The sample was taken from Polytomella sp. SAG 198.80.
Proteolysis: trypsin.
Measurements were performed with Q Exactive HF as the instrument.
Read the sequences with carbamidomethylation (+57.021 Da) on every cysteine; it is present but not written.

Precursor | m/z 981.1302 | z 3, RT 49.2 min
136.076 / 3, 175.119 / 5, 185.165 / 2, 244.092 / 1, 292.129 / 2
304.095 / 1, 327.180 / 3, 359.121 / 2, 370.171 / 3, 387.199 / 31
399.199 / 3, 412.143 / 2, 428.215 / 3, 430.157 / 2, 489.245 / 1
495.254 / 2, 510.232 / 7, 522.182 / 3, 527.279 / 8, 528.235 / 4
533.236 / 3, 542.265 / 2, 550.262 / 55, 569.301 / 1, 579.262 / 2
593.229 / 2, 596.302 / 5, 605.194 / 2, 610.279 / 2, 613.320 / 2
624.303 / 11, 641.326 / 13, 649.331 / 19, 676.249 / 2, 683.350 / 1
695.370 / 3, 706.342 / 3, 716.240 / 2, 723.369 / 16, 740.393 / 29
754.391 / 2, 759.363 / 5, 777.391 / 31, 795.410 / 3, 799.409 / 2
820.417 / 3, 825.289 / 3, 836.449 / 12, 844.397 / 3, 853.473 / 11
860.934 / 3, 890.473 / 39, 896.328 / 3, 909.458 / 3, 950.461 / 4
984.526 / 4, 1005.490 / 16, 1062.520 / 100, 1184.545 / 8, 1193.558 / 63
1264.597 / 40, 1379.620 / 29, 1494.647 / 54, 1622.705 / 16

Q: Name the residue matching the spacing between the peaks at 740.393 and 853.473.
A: A gap of 113.080 fits leucine or isoleucine (L/I), residue mass 113.084.

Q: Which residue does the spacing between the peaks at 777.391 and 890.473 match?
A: For a gap of 113.082, the match is leucine or isoleucine (L/I), with residue mass 113.084.

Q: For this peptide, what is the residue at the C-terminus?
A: Arginine [R].

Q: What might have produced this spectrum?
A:
1. VIENANVIMATYQDDAMGDIQVYPDR	99%

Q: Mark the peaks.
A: {"imm(Y)": 136.076, "y1": 175.119, "a2": 185.165, "int(EN)": 244.092, "int(YQ)": 292.129, "int(MGD)": 304.095, "int(QDD)": 359.121, "y3-NH3": 370.171, "y3": 387.199, "int(NANV)": 399.199, "int(IENA)": 428.215, "int(QDDA)": 430.157, "int(YQDD)": 522.182, "b5": 527.279, "y4-NH3": 533.236, "y4": 550.262, "b6-NH3": 624.303, "b6": 641.326, "y5": 649.331, "b7-NH3": 723.369, "b7": 740.393, "y6": 777.391, "b8-NH3": 836.449, "b8": 853.473, "y7": 890.473, "b9": 984.526, "y8": 1005.490, "y9": 1062.520, "y10": 1193.558, "y11": 1264.597, "y12": 1379.620, "y13": 1494.647, "y14": 1622.705}

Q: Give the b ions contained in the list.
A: b5, b6, b7, b8 and b9.

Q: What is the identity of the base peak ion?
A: m/z: 1062.520 | Ion: y9 | Description: the last 9 residues (GDIQVYPDR), charge 1+